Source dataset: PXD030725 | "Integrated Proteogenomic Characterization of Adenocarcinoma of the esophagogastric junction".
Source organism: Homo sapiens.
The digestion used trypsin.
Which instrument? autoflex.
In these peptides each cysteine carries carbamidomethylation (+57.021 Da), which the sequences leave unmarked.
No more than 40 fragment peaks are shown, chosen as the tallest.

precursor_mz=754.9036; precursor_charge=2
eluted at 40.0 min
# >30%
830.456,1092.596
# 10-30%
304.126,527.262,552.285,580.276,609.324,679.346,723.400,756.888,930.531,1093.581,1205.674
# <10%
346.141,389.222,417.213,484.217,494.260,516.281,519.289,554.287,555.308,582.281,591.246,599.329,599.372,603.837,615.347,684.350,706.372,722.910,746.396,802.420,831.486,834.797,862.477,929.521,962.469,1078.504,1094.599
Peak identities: y7 (830.456); y8 +V (929.521); y9 +Y (1092.596); y10 +I (1205.674); b3 +M[+15.9949]GV (304.126); b4 +I (417.213); b5 +Y (580.276); b6 +V (679.346); b5-CH4SO (516.281); b6-CH4SO (615.347); a4 (389.222); a5 (552.285); parent-NH3++ (746.396); internal PLTDK (555.308); internal PLTDKE (684.350)
Peptide: M[+15.9949]GVIYVPLTDKEK
Confidence: high
Runners-up: none close
PTMs: oxidation on M1
Molecular formula: C68H113N15O21S
Monoisotopic mass: 1507.7956 Da
Bonds covered: 4 of 12
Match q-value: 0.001
Protein match: Protein-L-isoaspartate(D-aspartate) O-methyltransferase (PCMT1, P22061)
Taxon: Homo sapiens
Observed mass: 1507.793 Da
Termini: one end was not made by the enzyme